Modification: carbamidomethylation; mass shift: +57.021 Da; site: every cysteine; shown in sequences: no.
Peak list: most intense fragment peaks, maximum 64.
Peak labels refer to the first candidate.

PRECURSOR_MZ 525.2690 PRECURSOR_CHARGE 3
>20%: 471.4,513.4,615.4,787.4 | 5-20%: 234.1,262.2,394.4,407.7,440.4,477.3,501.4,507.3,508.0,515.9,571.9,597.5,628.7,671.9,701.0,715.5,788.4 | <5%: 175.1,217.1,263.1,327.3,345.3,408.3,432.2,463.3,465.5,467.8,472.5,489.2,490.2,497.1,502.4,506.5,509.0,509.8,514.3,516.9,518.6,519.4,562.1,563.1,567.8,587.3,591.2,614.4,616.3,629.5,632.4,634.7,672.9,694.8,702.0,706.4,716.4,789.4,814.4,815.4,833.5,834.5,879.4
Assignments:
y6 814.4
y6^2 407.7
y9^2 +TVQ 571.9
y10^2 +S 615.4
y11^2 +L 671.9
y12^2 +S 715.5
b5 432.2
y7^2 or y12-H2O^3 471.4
y6 iso1 815.4
Best hit: GSSLSTVQPYHELR
Conf.: 0.99
Lower-ranked matches: none
Formula: C68H108N20O23
Error: -2.8 ppm
Intensity explained: 28%
Cleavages seen: 5 of 13
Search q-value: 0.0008
Neutral mass: 1572.785 Da

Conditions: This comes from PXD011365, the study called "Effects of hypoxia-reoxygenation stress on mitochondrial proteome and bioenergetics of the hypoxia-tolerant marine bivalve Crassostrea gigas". Sample from Magallana gigas. Sample details: material: gill mitochondria; extract: phosphoprotein-enriched mitochondrial proteins. Enzymatic digestion was performed using trypsin. Expect fragment mass errors of up to 0.5 m/z.